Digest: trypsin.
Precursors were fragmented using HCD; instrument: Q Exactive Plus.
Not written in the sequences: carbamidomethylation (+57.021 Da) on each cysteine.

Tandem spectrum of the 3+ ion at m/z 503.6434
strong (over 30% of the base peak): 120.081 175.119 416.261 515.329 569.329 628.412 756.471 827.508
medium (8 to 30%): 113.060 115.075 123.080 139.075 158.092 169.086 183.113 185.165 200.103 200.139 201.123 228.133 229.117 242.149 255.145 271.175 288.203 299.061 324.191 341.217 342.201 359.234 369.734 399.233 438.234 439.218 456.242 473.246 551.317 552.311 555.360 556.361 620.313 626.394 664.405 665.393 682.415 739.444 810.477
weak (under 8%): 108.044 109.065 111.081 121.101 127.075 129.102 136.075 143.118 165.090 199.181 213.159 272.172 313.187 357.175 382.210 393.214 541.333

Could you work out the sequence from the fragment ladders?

Converting the precursor at m/z 503.6434 (3+) to neutral mass gives 1507.908 Da.

The y-ion series, read from the C-terminus, with a start of 19.018 (water plus a proton):
y1 175.119: +156.101 = R
y2 288.203: +113.084 = L/I
y3 416.261: +128.058 = Q
y4 515.329: +99.068 = V
y5 628.412: +113.083 = L/I
y6 756.471: +128.059 = Q
y7 827.508: +71.037 = A
From: last y ion; to: whole peptide (MH+); difference: 681.41 = a stretch of undetermined residues

b series, reading in from the N-terminus, initial value a proton (1.007):
b2 228.133: +227.126 = a gap that fits A + R, or L/I + N, or Q + V (order open)
b3 341.217: +113.084 = L/I
b4 456.242: +115.025 = D
b5 569.329: +113.087 = L/I
b6 682.415: +113.086 = L/I

Reading, N- to C-terminus: {227.126}LDLLAQLVQLR (unresolved stretches are given as masses). Any L could be I.

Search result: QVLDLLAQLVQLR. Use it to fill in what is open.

QV weighs 227.127, for the gap of 227.126.
Its calculated mass is 1507.909 Da, and the precursor gives 1507.908.

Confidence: 0.99
Peak annotations:
175.119: y1+
288.203: y2+
416.261: y3+
515.329: y4+
628.412: y5+
756.471: y6+
827.508: y7+
228.133: b2+
341.217: b3+
456.242: b4+
569.329: b5+
682.415: b6+
158.092: y1-NH3+
271.175: y2-NH3+
399.233: y3-NH3+
739.444: y6-NH3+
810.477: y7-NH3+
324.191: b3-NH3+
438.234: b4-H2O+
439.218: b4-NH3+
551.317: b5-H2O+
664.405: b6-H2O+
200.139: a2+
541.333: a5+
185.165: int VL-CO
200.103: int AQ
201.123: int LD-CO
213.159: int VL
229.117: int LD
242.149: int QL
313.187: int LAQ
342.201: int LDL